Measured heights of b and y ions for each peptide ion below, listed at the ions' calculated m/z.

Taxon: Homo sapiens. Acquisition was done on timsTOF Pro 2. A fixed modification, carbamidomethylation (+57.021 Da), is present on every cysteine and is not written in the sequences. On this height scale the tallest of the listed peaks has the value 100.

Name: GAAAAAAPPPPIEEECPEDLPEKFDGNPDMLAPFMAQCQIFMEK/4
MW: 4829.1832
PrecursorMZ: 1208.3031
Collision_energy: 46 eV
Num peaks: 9
271.140 100 b4+
407.196 55 y3+
413.214 60 b6+
484.251 80 b7+
554.264 57 y4+
765.351 89 y12++
795.407 67 y6+
955.438 18 y7+
1154.533 59 y9+

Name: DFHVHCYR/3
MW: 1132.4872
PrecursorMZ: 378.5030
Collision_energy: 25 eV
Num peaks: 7
318.140 100 y4++
367.674 79 y5++
400.162 29 b3+
436.203 68 y6++
498.213 35 y3+
635.272 76 y4+
734.340 22 y5+

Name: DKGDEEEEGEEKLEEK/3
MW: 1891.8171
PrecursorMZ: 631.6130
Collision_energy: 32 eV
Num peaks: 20
416.178 56 b4+
481.245 62 y8++
518.282 69 y4+
545.220 66 b5+
545.767 67 y9++
610.288 65 y10++
646.377 36 y5+
674.263 41 b6+
688.278 36 b12++
739.331 100 y12++
775.420 52 y6+
796.844 67 y13++
803.305 58 b7+
809.342 65 b14++
825.355 87 y14++
873.863 52 b15++
904.462 13 y7+
932.348 28 b8+
961.484 40 y8+
1090.526 39 y9+

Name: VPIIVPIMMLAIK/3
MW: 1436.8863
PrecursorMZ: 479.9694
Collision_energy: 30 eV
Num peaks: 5
423.297 100 b4+
522.365 82 b5+
706.399 65 y6+
732.502 40 b7+
1015.604 52 y9+

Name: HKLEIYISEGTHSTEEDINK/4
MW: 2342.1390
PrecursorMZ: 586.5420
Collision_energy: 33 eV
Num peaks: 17
261.156 81 y2+
374.240 59 y3+
379.245 66 b3+
489.267 46 y4+
508.288 100 b4+
587.273 73 y10++
615.784 93 y11++
621.372 58 b5+
723.821 84 y13++
748.381 8 b13++
780.363 90 y14++
784.435 97 b6+
848.400 80 y7+
861.894 82 y15++
935.432 92 y8+
1039.500 41 y18++
1446.634 32 y13+

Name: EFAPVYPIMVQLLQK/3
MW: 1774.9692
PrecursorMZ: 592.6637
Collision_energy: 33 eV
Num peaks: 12
348.155 63 b3+
388.255 71 y3+
445.208 100 b4+
501.340 37 y4+
629.398 73 y5+
707.340 23 b6+
728.466 79 y6+
859.507 87 y7+
972.591 84 y8+
1069.644 34 y9+
1232.707 71 y10+
1428.828 10 y12+

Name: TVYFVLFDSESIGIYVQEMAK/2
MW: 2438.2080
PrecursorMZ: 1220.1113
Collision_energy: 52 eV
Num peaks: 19
478.233 57 y4+
511.255 47 b4+
606.292 56 y5+
610.324 84 b5+
705.360 36 y6+
723.408 48 b6+
868.423 49 y7+
870.476 59 b7+
981.507 50 y8+
985.503 93 b8+
1038.529 100 y9+
1072.535 51 b9+
1151.613 58 y10+
1201.578 35 b10+
1238.645 20 y11+
1367.688 10 y12+
1458.715 27 b13+
1569.746 32 y14+
1571.799 35 b14+